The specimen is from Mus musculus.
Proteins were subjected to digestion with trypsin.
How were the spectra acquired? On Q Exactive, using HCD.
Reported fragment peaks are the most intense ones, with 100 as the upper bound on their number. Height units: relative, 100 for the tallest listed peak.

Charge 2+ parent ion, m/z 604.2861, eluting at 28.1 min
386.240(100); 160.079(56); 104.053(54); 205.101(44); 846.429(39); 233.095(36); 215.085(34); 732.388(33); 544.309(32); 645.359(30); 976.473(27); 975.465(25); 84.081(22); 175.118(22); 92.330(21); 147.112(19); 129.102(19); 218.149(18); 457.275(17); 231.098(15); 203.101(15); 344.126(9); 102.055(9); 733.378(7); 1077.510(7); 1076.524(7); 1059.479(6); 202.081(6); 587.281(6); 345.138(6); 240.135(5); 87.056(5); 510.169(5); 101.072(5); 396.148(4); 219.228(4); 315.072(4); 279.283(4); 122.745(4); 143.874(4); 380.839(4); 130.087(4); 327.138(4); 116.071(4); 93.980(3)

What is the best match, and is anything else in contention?
* MTENSTSAPAAK (very strong, 99%)

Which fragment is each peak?
84.08 is Imm-K-NH3 | 87.06 is Imm-N | 102.06 is Imm-E | 104.05 is Imm-M | 129.10 is y1-H2O | 130.09 is y1-NH3 | 147.11 is y1 | 202.08 is internal-NS | 203.10 is internal-TE-CO | 205.10 is a2 | 215.09 is b2-H2O | 218.15 is y2 | 231.10 is internal-TE | 233.10 is b2 | 240.14 is internal-APA | 344.13 is b3-H2O | 345.14 is internal-TEN | 386.24 is y4 | 457.28 is y5 | 544.31 is y6 | 645.36 is y7 | 732.39 is y8 | 846.43 is y9 | 975.47 is y10 | 976.47 is y10 13C | 1076.52 is y11

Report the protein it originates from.
Histone H1.0 (H1-0, P10922), residues 1 to 12 (other genes whose proteins hold it: 1).